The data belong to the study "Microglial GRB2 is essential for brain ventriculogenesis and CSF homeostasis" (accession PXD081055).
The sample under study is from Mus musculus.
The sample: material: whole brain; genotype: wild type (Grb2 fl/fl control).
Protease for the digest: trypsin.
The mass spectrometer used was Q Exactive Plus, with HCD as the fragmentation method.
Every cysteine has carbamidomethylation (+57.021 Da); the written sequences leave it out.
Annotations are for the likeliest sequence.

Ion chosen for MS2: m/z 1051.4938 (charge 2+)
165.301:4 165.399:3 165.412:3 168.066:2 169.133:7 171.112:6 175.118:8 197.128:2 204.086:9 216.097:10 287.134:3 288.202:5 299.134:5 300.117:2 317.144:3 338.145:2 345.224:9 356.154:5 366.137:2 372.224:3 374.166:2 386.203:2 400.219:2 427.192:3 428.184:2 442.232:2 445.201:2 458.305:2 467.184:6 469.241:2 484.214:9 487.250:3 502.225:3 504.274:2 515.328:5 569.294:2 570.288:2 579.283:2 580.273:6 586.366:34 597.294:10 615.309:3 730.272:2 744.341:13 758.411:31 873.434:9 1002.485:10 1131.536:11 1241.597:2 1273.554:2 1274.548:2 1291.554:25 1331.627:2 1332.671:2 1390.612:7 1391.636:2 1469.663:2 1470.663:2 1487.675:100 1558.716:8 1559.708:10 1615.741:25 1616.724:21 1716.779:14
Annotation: [(175.12, "y1"), (288.20, "y2"), (345.22, "y3"), (458.31, "y4"), (515.33, "y5"), (586.37, "y6"), (758.41, "y8"), (873.43, "y9"), (1002.49, "y10"), (1291.55, "y12"), (1390.61, "y13"), (1487.68, "y14"), (744.34, "y14++"), (1558.72, "y15"), (1615.74, "y16"), (1716.78, "y17"), (171.11, "b2"), (386.20, "b4"), (487.25, "b5"), (615.31, "b7"), (1273.55, "y12-H2O"), (1469.66, "y14-H2O"), (469.24, "b5-H2O"), (597.29, "b7-H2O"), (169.13, "internal PV-CO"), (197.13, "internal PV"), (216.10, "internal SQ"), (287.13, "internal QTG"), (299.13, "internal SQT-H2O"), (317.14, "internal SQT"), (374.17, "internal SQTG"), (730.27, "internal PVCEED"), (1274.55, "y12-H2O M+1"), (1470.66, "y14-H2O M+1"), (1559.71, "y15 M+1")]
Sequences that fit:
  GISQTGAPVCEEDGDAGLGIR, probability 99%
Chemical formula: C85H140N26O34S
Calculated mass: 2100.9746 Da
Precursor mass error: -0.7 ppm
Bond coverage: 16 of 20
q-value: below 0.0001
Measured neutral mass: 2100.973 Da
Order not fixed by the main ion series: G1-I2, S3-Q4, C10-E11, G14-D15